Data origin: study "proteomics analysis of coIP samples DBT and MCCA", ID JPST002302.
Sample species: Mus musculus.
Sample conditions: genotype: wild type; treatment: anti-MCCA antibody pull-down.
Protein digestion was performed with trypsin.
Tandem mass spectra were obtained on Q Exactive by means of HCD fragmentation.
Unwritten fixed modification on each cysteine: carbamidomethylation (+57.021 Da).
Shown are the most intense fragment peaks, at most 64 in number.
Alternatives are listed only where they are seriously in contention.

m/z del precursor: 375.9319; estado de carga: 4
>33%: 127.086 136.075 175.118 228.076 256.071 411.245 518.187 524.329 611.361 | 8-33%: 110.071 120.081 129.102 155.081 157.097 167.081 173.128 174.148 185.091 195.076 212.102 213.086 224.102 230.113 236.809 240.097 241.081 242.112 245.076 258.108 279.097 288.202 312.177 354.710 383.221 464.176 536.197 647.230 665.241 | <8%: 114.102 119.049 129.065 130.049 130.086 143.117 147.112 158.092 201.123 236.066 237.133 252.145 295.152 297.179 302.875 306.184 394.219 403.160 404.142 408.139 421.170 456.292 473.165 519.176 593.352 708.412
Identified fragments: 175.118 y1, 312.177 y2, 411.245 y3, 524.329 y4, 611.361 y5, 306.184 y5^2+, 708.412 y6, 354.710 y6^2+, 236.809 y6^3+, 383.221 y7^2+, 258.108 b2, 421.170 b3, 536.197 b4, 665.241 b5, 158.092 y1-17, 295.152 y2-17, 394.219 y3-17, 593.352 y5-18, 297.179 y5-18^2+, 240.097 b2-18, 241.081 b2-17, 403.160 b3-18, 404.142 b3-17, 518.187 b4-18, 519.176 b4-17, 647.230 b5-18, 230.113 a2, 127.086 int. GP-28, 129.065 int. AG, 155.081 int. GP, 157.097 int. PS-28, 167.081 int. PS-18, 173.128 int. SI-28, 185.091 int. PS, 201.123 int. SI, 224.102 int. GPS-18, 237.133 int. VH, 242.112 int. GPS, 245.076 int. DE, 279.097 int. YD, 408.139 int. EYD, 110.071 immonium H, 136.075 immonium Y
Proposed sequence: QEYDEAGPSIVHR (confidence 99%)
Chemical formula: C64H97N19O23 | Theoretical neutral mass: 1499.7005 Da | Backbone bonds with an ion: 11 of 12 | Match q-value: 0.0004 | Neutral mass: 1499.698 Da